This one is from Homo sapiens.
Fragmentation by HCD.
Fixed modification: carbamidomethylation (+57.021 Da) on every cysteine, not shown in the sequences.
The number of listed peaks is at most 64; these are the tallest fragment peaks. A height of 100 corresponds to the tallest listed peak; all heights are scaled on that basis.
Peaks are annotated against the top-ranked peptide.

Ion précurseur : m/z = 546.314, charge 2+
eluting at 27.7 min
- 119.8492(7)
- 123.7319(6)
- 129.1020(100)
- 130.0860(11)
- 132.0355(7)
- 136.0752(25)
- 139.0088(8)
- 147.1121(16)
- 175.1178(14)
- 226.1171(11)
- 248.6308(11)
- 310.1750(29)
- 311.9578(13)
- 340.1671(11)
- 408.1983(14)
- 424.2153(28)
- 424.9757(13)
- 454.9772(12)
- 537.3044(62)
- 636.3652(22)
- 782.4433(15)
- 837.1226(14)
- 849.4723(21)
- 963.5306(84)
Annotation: 147.1121 [y1 +K], 310.1750 [y2 +Y], 424.2153 [y3 +N], 537.3044 [y4 +I], 636.3652 [y5 +V], 849.4723 [y7 +NV], 963.5306 [y8 +N], 782.4433 [b7], 129.1020 [y1-H2O], 130.0860 [y1-NH3], 226.1171 [b2-NH3], 340.1671 [b3-NH3], 136.0752 [immonium Y]
ID: KNNVVINYK
Estimated confidence: firm
Mods: none
Intensity explained: 78%
From protein: Pre-mRNA-processing-splicing factor 8 (PRPF8, Q6P2Q9)
Residues: 1012-1020
Protein's organism: Homo sapiens
Residues the ladder does not order: N3-V4